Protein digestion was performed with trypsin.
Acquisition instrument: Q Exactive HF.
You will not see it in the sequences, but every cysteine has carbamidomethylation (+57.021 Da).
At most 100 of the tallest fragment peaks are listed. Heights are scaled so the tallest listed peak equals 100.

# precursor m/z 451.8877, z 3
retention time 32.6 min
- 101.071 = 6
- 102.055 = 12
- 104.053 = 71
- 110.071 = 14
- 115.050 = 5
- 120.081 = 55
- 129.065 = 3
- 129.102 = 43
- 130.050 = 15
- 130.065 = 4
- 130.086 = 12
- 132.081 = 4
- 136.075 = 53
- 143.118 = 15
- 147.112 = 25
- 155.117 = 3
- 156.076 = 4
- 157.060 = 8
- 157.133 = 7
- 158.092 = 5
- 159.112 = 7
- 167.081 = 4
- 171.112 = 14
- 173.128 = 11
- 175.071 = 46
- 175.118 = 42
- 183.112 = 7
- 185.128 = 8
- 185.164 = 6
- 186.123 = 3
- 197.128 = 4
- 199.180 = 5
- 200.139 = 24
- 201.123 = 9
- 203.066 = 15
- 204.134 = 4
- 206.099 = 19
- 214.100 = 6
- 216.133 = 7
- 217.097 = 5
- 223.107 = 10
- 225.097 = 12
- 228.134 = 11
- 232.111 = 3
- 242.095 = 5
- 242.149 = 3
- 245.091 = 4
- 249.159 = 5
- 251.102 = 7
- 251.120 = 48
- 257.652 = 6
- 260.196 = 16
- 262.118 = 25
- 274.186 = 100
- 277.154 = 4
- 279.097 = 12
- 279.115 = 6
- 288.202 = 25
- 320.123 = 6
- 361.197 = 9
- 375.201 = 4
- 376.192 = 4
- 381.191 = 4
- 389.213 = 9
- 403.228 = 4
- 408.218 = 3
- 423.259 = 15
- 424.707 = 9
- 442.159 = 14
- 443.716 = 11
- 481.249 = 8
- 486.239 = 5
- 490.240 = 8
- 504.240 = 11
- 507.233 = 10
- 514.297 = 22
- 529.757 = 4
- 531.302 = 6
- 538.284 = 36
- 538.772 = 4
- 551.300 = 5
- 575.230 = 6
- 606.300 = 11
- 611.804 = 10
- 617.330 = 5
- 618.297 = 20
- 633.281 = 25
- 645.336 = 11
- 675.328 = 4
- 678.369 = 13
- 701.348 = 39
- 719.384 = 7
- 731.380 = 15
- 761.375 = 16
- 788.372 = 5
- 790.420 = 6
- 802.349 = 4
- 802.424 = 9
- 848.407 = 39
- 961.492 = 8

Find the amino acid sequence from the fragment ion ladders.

The 3+ precursor ion, m/z 451.8877, has neutral mass 1352.641 Da.

Beginning at water plus a proton (19.018), read the y ions from the C-terminus:
y1 175.118: +156.100 = R
y2 274.186: +99.068 = V
y3 389.213: +115.027 = D
y4 504.240: +115.027 = D
y5 633.281: +129.041 = E
y6 761.375: +128.094 = K
y7 848.407: +87.032 = S
y8 961.492: +113.085 = L/I
Step from the last y ion to MH+: 392.16 = unidentified residues

What the steps support is {392.16}LSKEDDVR; they leave the rest open. L is written for L/I.

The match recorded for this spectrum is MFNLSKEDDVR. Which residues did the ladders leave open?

392.16 = MFN (calculated 392.152)
Calculated mass 1352.639 Da; observed 1352.641 Da.

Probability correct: 99%
Marked peaks: {"274.186": "y2", "104.053": "imm(M)", "120.081": "imm(F)", "251.120": "a2", "175.118": "y1", "848.407": "y7", "633.281": "y5", "761.375": "y6", "102.055": "imm(E)", "504.240": "y4", "611.804": "y10^2", "424.707": "y7^2", "389.213": "y3", "961.492": "y8", "481.249": "y8^2", "279.115": "b2", "158.092": "y1-NH3", "529.757": "y9-NH3^2", "381.191": "y6^2", "375.201": "FNL internal"}